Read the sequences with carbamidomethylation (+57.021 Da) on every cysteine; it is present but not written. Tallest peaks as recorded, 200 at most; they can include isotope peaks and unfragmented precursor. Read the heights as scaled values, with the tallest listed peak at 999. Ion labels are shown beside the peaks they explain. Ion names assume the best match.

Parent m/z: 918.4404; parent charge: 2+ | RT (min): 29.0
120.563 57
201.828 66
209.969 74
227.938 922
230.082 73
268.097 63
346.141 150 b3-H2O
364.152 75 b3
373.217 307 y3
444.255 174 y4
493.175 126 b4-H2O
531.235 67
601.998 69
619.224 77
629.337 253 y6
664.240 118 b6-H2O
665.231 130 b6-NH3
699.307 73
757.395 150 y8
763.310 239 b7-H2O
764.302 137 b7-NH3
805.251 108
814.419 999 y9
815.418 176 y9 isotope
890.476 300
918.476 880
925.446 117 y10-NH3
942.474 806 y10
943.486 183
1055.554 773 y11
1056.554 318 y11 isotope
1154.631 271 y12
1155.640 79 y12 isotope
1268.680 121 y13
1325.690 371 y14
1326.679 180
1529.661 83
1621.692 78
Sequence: EAYM[+15.9949]GNVLQGGAGQAPTR
Certainty: very strong, 99%
Modified residues: oxidation on M4
Formula: C76H122N24O27S
Bond coverage: 11 of 17
Residues whose order the peaks leave open: E1-Y3, G11-A12, G13-Q14, P16-R18

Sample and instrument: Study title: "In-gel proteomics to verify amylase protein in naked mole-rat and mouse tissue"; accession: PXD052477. Organisms in this study: Mus musculus and Heterocephalus glaber. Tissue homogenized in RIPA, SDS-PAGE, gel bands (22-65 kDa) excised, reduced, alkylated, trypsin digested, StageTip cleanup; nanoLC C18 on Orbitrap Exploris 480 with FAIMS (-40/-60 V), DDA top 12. Sample conditions: extract: in-gel tryptic digest. Digestion: trypsin. The fragmentation method was HCD, and the measurements were made on Orbitrap Exploris 480.